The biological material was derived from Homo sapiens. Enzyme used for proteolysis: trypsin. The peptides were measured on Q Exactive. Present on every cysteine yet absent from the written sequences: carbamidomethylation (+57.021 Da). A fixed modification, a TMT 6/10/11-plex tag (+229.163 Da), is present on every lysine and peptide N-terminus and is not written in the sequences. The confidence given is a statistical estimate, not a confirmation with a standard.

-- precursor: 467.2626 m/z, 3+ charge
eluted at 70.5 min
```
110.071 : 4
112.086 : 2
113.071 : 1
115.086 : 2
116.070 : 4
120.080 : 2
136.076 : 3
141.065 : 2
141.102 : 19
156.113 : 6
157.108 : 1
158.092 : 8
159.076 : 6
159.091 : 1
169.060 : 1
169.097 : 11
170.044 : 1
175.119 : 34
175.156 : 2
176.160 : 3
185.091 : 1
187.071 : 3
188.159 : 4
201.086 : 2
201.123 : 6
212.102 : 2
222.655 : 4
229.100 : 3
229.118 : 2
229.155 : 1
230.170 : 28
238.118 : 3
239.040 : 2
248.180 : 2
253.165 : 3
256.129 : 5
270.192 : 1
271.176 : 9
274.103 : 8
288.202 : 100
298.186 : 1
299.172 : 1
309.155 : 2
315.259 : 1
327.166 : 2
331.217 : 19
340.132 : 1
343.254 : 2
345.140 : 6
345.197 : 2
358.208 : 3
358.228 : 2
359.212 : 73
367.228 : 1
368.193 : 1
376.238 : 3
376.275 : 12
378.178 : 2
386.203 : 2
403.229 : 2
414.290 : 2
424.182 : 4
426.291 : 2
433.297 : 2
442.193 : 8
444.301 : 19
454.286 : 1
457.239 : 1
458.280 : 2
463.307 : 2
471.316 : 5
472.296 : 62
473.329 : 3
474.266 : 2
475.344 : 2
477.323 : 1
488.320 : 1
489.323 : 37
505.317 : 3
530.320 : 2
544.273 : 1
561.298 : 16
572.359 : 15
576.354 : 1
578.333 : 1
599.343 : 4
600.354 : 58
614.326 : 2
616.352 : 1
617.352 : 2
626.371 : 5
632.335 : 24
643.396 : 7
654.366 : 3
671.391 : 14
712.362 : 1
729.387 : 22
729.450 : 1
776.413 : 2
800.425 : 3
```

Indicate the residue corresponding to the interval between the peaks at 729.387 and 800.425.
The two peaks differ by 71.038; this matches alanine (A), residue mass 71.037.

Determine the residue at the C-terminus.
Arginine, written R.

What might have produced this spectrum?
EIQAPASADIR
Confidence in the match: firm, 99%
Runners-up: n/a

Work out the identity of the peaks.
175.119: y1, 288.202: y2, 403.229: y3, 474.266: y4, 561.298: y5, 632.335: y6, 729.387: y7, 800.425: y8, 359.212: b1, 472.296: b2, 600.354: b3, 671.391: b4, 157.108: y1-H2O, 158.092: y1-NH3, 270.192: y2-H2O, 271.176: y2-NH3, 386.203: y3-NH3, 457.239: y4-NH3, 544.273: y5-NH3, 614.326: y6-H2O, 712.362: y7-NH3, 454.286: b2-H2O, 654.366: b4-NH3, 331.217: a1, 444.301: a2, 572.359: a3, 643.396: a4, 141.065: internal AS-H2O, 141.102: internal AP-CO, 159.076: internal AS, 169.097: internal AP, 187.071: internal AD, 201.123: internal DI-CO, 229.118: internal DI, 238.118: internal PAS-H2O, 256.129: internal PAS, 274.103: internal SAD, 327.166: internal APAS, 345.140: internal ASAD, 368.193: internal QAPA, 442.193: internal PASAD, 112.086: immonium R-NH3, 230.170: whole tag